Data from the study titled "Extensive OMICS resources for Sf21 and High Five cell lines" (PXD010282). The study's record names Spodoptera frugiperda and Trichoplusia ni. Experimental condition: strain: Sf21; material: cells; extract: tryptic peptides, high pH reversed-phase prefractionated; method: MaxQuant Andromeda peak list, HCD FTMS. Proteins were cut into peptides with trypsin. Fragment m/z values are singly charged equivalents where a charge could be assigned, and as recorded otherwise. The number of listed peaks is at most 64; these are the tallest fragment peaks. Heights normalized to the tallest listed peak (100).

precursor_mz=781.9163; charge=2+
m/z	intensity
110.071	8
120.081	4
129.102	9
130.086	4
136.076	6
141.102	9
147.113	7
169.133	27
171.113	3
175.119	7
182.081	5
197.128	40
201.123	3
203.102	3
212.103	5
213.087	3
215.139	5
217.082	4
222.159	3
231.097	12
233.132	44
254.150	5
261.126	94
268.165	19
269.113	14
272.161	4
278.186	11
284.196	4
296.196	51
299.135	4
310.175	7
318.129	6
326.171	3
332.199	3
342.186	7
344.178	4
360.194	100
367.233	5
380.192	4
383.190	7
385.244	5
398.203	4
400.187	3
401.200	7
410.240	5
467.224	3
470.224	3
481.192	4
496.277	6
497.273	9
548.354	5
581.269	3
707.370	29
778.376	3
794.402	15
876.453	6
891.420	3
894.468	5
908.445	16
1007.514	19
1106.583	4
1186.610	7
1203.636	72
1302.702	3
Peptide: M(ox)LVPVVNSPNSVYK (prob. 0.99)
Backbone bonds with an ion: 10 of 13; Order not shown by the fragments: M1-L2, P9-N10, S11-V12
Peak assignments: 360.194 b3, 261.126 b2, 1203.636 y11, 296.196 b3-CH4SO, 233.132 a2, 197.128 b2-CH4SO, 707.370 y6, 1007.514 y9, 908.445 y8, 794.402 y7, 129.102 y1-H2O, 497.273 internal PVVNS, 310.175 y2, 342.186 b3-H2O, 147.113 y1, 1186.610 y11-NH3, 136.076 Y immonium, 496.277 y4, 212.103 internal PN, 410.240 internal PVVN, 398.203 internal VNSP, 1106.583 y10, 130.086 y1-NH3, 299.135 internal NSP, 1302.702 y12, 332.199 a3, 891.420 y8-NH3